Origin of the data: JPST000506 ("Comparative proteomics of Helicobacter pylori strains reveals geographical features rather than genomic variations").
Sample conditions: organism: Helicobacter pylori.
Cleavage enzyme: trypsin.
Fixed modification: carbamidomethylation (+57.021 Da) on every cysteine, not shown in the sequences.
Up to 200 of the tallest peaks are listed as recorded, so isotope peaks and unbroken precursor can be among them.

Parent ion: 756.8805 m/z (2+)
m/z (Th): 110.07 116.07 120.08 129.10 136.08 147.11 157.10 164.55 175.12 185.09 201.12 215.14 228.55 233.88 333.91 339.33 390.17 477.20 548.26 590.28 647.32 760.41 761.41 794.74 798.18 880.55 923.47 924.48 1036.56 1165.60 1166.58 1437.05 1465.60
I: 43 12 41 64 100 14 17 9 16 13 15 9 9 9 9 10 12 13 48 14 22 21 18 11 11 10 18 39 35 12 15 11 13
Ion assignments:
m/z 136.08: imm(Y)
m/z 548.26: y5
m/z 1036.56: y9
m/z 647.32: y6
m/z 760.41: y7
m/z 923.47: y8
m/z 761.41: y7 isotope
m/z 157.10: a2
m/z 175.12: y1
m/z 590.28: b5
m/z 185.09: b2
m/z 477.20: b4
m/z 1165.60: y10
m/z 390.17: internal-PYE
Interpretation: SPYELYLVGGCVR
Assignment confidence: high, 99%
Runners-up: none close
Mods: only the fixed ones
Molecular formula: C68H105N17O20S
Theoretical neutral mass: 1511.7443 Da
Mass error: +1.5 ppm
Share of listed intensity explained: 50%
Cleavages seen: 8 of 12
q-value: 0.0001
Observed mass: 1511.746 Da